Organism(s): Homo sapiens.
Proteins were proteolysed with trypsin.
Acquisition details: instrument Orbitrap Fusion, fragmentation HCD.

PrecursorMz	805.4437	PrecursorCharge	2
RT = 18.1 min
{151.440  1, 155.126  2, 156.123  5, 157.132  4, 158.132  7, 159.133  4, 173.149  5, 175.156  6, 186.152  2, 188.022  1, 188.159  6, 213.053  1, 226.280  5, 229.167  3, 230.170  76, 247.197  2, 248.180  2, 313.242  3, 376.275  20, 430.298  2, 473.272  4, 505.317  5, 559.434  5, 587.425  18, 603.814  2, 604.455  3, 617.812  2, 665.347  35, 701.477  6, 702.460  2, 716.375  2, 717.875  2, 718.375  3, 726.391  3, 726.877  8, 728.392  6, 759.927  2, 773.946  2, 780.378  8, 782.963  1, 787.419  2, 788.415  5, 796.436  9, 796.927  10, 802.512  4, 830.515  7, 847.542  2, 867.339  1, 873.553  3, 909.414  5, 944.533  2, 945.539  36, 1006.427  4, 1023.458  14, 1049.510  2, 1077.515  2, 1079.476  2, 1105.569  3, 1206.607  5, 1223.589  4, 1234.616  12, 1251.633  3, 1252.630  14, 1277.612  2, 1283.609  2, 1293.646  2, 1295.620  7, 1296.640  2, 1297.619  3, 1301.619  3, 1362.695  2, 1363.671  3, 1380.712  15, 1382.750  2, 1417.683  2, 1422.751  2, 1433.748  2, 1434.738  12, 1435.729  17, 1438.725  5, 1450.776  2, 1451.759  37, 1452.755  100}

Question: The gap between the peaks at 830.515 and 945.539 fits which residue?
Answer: The distance between the peaks is 115.024, which fits the residue mass of aspartate (D), 115.027.

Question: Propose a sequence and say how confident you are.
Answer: (tmt)-K(tmt)NEDC(cam)EK(tmt)
Posterior probability: 0.99

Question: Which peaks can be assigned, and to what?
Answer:
376.275	y1
505.317	y2
665.347	y3
780.378	y4
909.414	y5
1023.458	y6
587.425	b1
701.477	b2
830.515	b3
945.539	b4
473.272	b4^2+
1105.569	b5
1234.616	b6
617.812	b6^2+
1006.427	y6-17
559.434	a1
802.512	a3
796.436	precursor-18^2+
796.927	precursor-17^2+
230.170	whole tag

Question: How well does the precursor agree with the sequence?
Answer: The expected m/z is 805.4448, making the error -1.3 ppm.

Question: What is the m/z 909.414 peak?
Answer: m/z 909.414 is assigned as y5, that is, the last 5 residues (EDCEK), charge 1+.

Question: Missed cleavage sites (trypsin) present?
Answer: 1; cleavage was missed after K1.

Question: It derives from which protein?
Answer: U3 small nucleolar RNA-associated protein NOL7 (NOL7, Q9UMY1), residues 145 to 151.